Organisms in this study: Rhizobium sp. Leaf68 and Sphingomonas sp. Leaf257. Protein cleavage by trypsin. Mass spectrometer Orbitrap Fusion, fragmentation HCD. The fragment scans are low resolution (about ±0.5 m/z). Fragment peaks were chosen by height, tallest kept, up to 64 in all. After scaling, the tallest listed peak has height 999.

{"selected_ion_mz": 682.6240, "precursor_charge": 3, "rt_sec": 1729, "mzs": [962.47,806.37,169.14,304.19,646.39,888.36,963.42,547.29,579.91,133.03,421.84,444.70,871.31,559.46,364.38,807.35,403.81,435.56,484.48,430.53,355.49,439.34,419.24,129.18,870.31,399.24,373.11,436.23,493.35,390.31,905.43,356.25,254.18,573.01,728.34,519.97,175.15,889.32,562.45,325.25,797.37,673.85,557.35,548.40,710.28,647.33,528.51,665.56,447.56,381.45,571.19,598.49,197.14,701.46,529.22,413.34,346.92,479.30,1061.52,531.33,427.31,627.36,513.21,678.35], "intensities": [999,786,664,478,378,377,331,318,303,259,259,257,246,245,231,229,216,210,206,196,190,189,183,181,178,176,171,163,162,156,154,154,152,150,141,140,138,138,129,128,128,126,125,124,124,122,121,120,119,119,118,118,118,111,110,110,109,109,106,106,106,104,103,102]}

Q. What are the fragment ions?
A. 175.15 (y1), 304.19 (y2), 403.81 (y6++), 419.24 (y3), 444.70 (b7++), 493.35 (b8++), 513.21 (b4), 531.33 (y9++), 547.29 (y4), 548.40 (y4 isotope), 562.45 (b10-H2O++), 579.91 (y10++), 627.36 (b5), 646.39 (y5), 647.33 (y5 isotope), 710.28 (b6-H2O or y12++), 728.34 (b6), 806.37 (y6), 807.35 (y6 isotope), 870.31 (b7-H2O), 871.31 (b7-NH3), 888.36 (b7), 889.32 (b7 isotope), 905.43 (y7), 962.47 (y8), 963.42 (y8 isotope), 1061.52 (y9)

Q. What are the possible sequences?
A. QC(+57.02)HSNTC(+57.02)PVGVC(+57.02)VQDER
Confidence: near certain